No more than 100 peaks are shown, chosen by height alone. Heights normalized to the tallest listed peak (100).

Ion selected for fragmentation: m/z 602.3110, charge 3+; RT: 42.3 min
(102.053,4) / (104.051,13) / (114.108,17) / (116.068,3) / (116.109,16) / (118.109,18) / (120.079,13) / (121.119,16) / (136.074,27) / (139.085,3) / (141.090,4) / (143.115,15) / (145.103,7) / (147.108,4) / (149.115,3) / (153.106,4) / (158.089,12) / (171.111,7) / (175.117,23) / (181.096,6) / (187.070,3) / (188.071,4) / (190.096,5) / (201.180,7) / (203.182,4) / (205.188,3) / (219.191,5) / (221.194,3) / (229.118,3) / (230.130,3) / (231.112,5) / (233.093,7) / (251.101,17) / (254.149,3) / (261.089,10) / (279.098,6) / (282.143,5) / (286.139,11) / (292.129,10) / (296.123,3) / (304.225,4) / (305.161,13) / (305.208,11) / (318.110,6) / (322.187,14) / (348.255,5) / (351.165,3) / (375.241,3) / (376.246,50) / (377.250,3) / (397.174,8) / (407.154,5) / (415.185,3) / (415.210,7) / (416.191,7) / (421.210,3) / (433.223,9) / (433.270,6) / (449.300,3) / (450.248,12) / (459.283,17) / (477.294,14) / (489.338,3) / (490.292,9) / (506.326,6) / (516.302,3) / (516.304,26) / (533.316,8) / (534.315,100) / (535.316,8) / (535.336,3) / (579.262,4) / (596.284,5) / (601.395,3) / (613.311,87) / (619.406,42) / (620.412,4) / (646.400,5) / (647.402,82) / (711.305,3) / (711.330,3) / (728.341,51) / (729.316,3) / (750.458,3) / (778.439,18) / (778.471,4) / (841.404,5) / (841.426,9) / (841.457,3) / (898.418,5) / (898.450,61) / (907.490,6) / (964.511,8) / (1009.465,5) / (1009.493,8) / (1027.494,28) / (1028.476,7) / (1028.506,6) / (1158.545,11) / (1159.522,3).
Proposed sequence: [iTRAQ8plex]-ATGLMEGLDYQFR
Assignment confidence: 0.99
Other contenders: none in contention
Chemical formula: C73[13C]7H125N20[15N]O24S | Calculated mass: 1803.9132 Da | Explained intensity: 76% | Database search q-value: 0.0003 | Precursor neutral mass: 1803.911 Da
Peaks accounted for: imm(M) 104.051, reporter ion 114.108, reporter ion 116.109, reporter ion 118.109, reporter ion 121.119, imm(Y) 136.074, y1-NH3 158.089, y1 175.117, int(LD) 229.118, int(ME) 261.089, int(DY) 279.098, int(GLD) 286.139, int(YQ) 292.129, y2-NH3 305.161, int(MEG) 318.110, y2 322.187, a1 348.255, b1 376.246, b1+i 377.250, int(EGLD) 415.185, y6²⁺ 421.210, y3-NH3 433.223, a2 449.300, y3 450.248, b2-H2O 459.283, b2 477.294, a3 506.326, b3-H2O 516.304, b3 534.315, b3+i 535.316, y4-NH3 596.284, y4 613.311, a4 619.406, a4+i 620.412, b4 647.402, y5-NH3 711.305, y5 728.341, b5 778.439, y6 841.426, y7 898.450, b6 907.490, b7 964.511, y8-H2O 1009.465, y8 1027.494, y8+i 1028.506, y9 1158.545

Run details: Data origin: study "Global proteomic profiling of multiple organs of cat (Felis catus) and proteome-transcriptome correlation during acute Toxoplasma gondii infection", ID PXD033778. In terms of species, the sample is from Felis catus. Conditions of this sample: time: 7 days post-infection. Enzyme: trypsin. The mass spectrometer used for acquisition was TripleTOF 5600.